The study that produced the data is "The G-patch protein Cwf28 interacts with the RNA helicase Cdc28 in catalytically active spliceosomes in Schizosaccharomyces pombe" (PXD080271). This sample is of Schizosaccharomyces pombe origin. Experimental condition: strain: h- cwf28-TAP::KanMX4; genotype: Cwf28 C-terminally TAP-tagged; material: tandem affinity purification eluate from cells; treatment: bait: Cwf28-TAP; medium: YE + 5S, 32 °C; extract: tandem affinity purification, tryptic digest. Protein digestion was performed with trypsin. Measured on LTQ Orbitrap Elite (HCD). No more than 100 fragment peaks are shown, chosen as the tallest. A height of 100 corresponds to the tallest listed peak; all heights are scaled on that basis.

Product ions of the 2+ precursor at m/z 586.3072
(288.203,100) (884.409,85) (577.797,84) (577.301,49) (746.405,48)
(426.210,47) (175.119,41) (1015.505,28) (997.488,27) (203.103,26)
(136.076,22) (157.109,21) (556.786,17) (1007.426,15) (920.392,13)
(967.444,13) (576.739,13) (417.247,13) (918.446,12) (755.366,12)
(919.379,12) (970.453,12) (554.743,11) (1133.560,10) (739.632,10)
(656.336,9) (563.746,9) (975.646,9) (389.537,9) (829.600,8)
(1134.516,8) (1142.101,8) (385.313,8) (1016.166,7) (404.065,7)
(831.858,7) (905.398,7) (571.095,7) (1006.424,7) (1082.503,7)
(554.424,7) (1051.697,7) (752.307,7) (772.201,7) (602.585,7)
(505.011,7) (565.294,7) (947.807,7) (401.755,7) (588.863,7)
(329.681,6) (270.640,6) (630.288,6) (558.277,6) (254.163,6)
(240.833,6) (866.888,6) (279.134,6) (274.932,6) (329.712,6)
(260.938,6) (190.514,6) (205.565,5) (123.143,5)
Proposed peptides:
1. RPGDISEELR | 0.99
Mods: none
Molecular formula: C48H82N16O18
Mass error: +0.5 ppm
Intensity explained: 57%
Backbone bonds with an ion: 6 of 9
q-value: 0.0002
From protein: Pre-mRNA-splicing factor sap145 (sap145, Q9UUI3)
Residues: 316-325
Precursor neutral mass: 1170.600 Da
Fragment matches: {"288.203": "y2", "884.409": "b8", "577.797": "parent-NH3++", "577.301": "parent-H2O++", "746.405": "y6", "426.210": "b4", "175.119": "y1", "1015.505": "y9", "997.488": "b9", "157.109": "y1-H2O", "417.247": "y3", "918.446": "y8", "755.366": "b7", "254.163": "b2"}